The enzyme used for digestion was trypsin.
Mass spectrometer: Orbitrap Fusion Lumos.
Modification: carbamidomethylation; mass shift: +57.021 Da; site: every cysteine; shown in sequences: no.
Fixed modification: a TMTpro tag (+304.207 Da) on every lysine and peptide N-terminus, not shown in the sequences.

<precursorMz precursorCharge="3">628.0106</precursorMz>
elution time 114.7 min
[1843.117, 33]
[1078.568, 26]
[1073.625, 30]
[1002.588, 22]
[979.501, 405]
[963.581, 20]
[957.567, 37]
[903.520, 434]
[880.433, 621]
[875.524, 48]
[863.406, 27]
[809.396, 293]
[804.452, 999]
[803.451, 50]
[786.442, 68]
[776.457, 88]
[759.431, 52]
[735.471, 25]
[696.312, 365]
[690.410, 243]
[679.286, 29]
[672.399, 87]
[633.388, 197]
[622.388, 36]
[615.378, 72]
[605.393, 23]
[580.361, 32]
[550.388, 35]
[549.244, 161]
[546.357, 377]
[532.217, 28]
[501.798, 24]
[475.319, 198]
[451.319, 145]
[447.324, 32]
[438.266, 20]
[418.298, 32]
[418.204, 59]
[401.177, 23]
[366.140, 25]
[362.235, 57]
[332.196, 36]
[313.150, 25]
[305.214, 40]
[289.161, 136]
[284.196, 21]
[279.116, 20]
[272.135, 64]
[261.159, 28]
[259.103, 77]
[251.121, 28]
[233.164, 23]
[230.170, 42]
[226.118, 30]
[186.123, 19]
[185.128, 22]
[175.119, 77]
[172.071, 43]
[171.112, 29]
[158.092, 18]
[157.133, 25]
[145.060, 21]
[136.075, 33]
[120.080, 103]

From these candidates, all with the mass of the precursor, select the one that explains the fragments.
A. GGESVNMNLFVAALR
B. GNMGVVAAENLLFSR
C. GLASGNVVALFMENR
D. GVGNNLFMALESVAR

C: GLASGNVVALFMENR. b and y ion matches: 3 for A, 2 for B, 18 for C and 2 for D.

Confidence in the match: very high
Peak identities:
- b(6), 804.45
- y(7), 880.43
- b(7), 903.52
- y(8), 979.50
- b(3), 546.36
- y(5), 696.31
- y(6), 809.40
- b(5), 690.41
- b(2), 475.32
- b(4), 633.39
- y(4), 549.24
- y(2), 289.16
- imm. F, 120.08
- a(6), 776.46
- b(5)-H2O, 672.40
- y(1), 175.12
- internal-SGN, 259.10
- b(4)-H2O, 615.38
- b(6)-H2O, 786.44
- y(2)-NH3, 272.14
- y(3), 418.20
- b(1), 362.24
- a(7), 875.52
- internal-GN, 172.07
- cleaved tag, 305.21
- internal-ALF, 332.20
- a(2), 447.32
- b(9), 1073.63
- y(5)-NH3, 679.29
- internal-VA, 171.11
- internal-LF, 261.16
- internal-FM-CO, 251.12
- y(4)-NH3, 532.22
- y(7)-NH3, 863.41
- y(9), 1078.57
- internal-LA-CO, 157.13
- y(3)-NH3, 401.18
- internal-LF-CO, 233.16
- a(4), 605.39
- internal-LA, 185.13
- b(8), 1002.59
- internal-SG, 145.06
- internal-VAL, 284.20
- internal-FM, 279.12
- y(1)-NH3, 158.09